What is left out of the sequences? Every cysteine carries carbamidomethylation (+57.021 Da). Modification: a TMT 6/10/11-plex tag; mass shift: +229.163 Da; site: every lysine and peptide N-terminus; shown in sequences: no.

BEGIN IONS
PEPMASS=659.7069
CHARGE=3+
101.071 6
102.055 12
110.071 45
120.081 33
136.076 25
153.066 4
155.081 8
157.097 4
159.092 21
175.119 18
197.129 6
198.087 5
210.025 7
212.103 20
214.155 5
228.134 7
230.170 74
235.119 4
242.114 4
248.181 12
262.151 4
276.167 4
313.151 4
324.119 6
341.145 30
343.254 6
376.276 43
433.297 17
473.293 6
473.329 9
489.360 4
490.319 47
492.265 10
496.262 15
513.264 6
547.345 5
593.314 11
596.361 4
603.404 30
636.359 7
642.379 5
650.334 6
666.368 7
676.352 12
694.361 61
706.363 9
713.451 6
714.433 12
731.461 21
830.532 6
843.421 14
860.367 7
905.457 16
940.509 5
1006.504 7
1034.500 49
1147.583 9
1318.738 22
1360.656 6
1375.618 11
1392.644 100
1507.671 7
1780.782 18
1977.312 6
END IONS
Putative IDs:
* FDTTPNELVQLNK - 0.99
Modifications: only the fixed ones | Molecular formula: C83[13C]8H147N19[15N]2O27 | Precursor mass error: +0.2 ppm | Protein match: Oxidation resistance protein 1 (OXR1, Q8N573) | Neutral mass: 1976.099 Da
Ion assignments:
Q immonium: 101.071
E immonium: 102.055
F immonium: 120.081
intact tag: 230.170
int. TPN: 313.151
int. PNE: 341.145
y1: 376.276
y2-NH3: 473.293
y2: 490.319
b2: 492.265
b3: 593.314
y3: 603.404
y9²⁺: 642.379
a4: 666.368
b4-H2O: 676.352
b4: 694.361
y4-H2O: 713.451
y4-NH3: 714.433
y4: 731.461
y5: 830.532
b6: 905.457
a7: 1006.504
b7: 1034.500
b8: 1147.583

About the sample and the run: Sampled organism(s): Homo sapiens. Recorded for this sample: material: esophageal biopsy; multiplexed: Barrett's esophagus, paired adjacent normal and non-Barrett's control biopsies. Proteins were cut into peptides with trypsin. Measurements were performed with Q Exactive HF-X as the instrument. Multiply charged fragments may be listed at their singly charged m/z, since the data were charge-deconvoluted.